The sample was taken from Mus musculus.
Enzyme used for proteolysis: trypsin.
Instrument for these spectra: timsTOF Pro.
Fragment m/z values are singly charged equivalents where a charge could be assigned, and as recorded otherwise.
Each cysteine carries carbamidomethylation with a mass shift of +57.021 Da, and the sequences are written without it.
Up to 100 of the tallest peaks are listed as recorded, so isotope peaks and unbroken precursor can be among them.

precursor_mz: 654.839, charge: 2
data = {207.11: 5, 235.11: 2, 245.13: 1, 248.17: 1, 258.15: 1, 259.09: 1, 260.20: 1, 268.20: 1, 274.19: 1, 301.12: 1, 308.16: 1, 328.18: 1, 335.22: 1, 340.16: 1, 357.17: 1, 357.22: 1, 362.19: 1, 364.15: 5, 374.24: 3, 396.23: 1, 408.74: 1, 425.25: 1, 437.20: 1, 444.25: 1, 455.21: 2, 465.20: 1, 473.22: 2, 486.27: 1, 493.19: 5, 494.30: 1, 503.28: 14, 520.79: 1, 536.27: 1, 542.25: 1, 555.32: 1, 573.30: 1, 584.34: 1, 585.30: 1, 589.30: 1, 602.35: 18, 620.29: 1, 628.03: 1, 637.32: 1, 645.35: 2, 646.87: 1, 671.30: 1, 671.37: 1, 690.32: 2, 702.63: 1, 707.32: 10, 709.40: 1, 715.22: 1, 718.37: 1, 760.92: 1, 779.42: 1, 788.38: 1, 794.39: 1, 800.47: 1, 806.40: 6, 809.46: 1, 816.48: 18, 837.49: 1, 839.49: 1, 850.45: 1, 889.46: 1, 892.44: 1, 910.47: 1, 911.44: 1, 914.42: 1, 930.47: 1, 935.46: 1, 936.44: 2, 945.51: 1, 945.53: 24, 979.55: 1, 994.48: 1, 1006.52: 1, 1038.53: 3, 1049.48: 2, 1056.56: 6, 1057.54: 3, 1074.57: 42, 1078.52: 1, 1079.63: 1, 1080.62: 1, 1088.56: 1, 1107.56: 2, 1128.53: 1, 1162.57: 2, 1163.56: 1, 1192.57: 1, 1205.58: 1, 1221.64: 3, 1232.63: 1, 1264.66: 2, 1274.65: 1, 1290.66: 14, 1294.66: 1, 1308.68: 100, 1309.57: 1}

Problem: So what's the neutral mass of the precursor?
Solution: M = (m/z − 1.00728) × 2 = 1307.663 Da.

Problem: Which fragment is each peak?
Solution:
207.11: a2
235.11: b2
259.09: internal-EE
260.20: y2
357.22: y3-NH3
364.15: b3
374.24: y3
408.74: y6++
455.21: internal-EEK(+86.04)-H2O
465.20: a4
473.22: internal-EEK(+86.04)
493.19: b4
503.28: y4
584.34: y5-H2O
602.35: y5
707.32: b5
788.38: b6-H2O
806.40: b6
816.48: y6
945.53: y7
1049.48: b8
1056.56: y8-H2O
1057.54: y8-NH3
1074.57: y8
1162.57: b9
1221.64: y9
1308.68: prec

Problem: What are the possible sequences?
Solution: SFEEK(+86.04)VENLK
Conf.: 90%

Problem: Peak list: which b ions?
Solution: b2, b3, b4, b5, b6, b8 and b9.

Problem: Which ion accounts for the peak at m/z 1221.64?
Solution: m/z 1221.64 corresponds to y9, i.e. the last 9 residues (FEEKVENLK), charge 1+.

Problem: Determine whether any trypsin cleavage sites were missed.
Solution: No site was missed.